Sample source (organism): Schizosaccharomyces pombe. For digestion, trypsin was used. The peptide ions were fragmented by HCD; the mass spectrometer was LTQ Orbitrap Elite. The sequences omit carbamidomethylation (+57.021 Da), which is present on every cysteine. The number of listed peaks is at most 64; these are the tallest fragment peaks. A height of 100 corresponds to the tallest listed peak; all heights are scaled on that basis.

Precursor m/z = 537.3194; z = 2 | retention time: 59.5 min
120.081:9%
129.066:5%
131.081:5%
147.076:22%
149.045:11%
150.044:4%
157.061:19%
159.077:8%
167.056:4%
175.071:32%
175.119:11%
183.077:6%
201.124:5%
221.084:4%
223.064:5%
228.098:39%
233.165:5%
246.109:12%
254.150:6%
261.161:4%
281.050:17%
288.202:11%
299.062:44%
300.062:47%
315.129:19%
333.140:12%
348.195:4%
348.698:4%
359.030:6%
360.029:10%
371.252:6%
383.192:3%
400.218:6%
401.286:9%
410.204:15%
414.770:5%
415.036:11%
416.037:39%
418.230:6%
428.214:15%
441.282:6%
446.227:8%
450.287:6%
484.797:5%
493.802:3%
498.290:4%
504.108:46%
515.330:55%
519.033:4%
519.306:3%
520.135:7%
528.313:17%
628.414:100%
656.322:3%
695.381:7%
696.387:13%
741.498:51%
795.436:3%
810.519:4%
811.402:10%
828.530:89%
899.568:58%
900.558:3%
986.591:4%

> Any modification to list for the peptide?
No, there is none to report.

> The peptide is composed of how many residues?
Number of residues: 10.

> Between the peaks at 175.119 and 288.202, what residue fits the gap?
gap=113.083; residue=leucine or isoleucine (L/I); residue mass=113.084

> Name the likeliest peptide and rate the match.
SSASLLNILR
Confidence: near certain

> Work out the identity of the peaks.
131.081: internal SA-CO
147.076: a2
157.061: b2-H2O
159.077: internal SA
175.071: b2
175.119: y1
201.124: internal SL
228.098: b3-H2O
246.109: b3
288.202: y2
315.129: b4-H2O
333.140: b4
371.252: y6++
401.286: y3
414.770: y7++
418.230: a5
428.214: b5-H2O
441.282: y8-H2O++
446.227: b5
450.287: y8++
484.797: y9-H2O++
493.802: y9++
515.330: y4
528.313: p-H2O++
628.414: y5
656.322: b7-NH3
741.498: y6
810.519: y7-H2O
828.530: y7
899.568: y8
986.591: y9

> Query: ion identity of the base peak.
That peak, m/z 628.414, is y5: the last 5 residues (LNILR), charge 1+.

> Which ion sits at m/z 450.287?
The ion at m/z 450.287 is y8++, corresponding to the last 8 residues (ASLLNILR), charge 2+.

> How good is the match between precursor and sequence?
By calculation the m/z is 537.3193, which means an error of +0.2 ppm.